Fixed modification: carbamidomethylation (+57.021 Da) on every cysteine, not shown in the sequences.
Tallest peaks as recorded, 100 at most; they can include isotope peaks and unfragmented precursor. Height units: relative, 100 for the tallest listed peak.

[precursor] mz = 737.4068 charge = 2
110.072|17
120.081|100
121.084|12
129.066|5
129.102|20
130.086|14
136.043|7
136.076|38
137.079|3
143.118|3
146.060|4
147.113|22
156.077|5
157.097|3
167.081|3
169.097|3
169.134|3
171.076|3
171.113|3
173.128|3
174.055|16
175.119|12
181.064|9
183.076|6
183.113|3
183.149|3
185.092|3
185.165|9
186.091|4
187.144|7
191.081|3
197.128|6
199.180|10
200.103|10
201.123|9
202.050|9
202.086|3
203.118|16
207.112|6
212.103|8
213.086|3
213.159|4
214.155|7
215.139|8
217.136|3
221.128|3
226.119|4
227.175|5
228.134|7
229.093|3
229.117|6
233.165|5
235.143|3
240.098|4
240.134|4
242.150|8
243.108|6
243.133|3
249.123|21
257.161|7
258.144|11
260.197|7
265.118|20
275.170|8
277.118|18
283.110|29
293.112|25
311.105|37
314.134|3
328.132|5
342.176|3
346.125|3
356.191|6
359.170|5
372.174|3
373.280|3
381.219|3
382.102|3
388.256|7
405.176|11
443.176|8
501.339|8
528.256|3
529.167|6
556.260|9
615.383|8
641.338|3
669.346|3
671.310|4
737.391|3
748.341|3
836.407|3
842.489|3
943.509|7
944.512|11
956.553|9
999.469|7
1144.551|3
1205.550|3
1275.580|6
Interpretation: FEQINNINQLLK
ID confidence: 99%
Modifications: none | Theoretical neutral mass: 1472.7987 Da | Precursor mass error: +0.2 ppm | Backbone bonds with an ion: 8 of 11 | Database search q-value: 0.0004
Fragment ions: imm(F) 120.08; imm(F) M+1 121.08; y1-H2O 129.10; y1-NH3 130.09; y1 147.11; a2 249.12; y2 260.20; b2 277.12; int INN 342.18; int QIN 356.19; y3 373.28; b3 405.18; y4 501.34; y5 615.38; y8 956.55

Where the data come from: Organisms in this study: Spodoptera frugiperda and Trichoplusia ni. Sample conditions: strain: Sf21; material: cells; extract: tryptic peptides, high pH reversed-phase prefractionated; method: MaxQuant Andromeda peak list, HCD FTMS. Proteolysis was carried out with trypsin. Peaks come from MaxQuant's processed lists, in which most multiply charged fragments are given as 1+.